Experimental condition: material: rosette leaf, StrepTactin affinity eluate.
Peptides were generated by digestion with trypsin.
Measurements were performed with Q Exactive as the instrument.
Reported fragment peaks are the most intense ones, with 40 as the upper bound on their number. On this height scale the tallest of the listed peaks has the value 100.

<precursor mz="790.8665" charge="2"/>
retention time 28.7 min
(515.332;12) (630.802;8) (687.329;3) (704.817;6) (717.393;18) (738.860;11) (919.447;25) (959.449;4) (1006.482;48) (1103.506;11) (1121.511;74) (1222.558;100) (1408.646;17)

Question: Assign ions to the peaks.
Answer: 515.332 = y(4), 717.393 = y(6) +SD, 919.447 = y(8) +SD, 1006.482 = y(9) +S, 1121.511 = y(10) +D, 1222.558 = y(11) +T, 1408.646 = y(12) +W, 704.817 = y(12)²⁺, 1103.506 = y(10)-H2O

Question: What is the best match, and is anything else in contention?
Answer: ATWTDSSDSDILNR
ID confidence: very strong, 99%

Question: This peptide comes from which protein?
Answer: Maturase K (matK, P56784), residues 390 to 403.

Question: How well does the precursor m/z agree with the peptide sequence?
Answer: That is an error of +4.4 ppm, since the calculated m/z is 790.8630.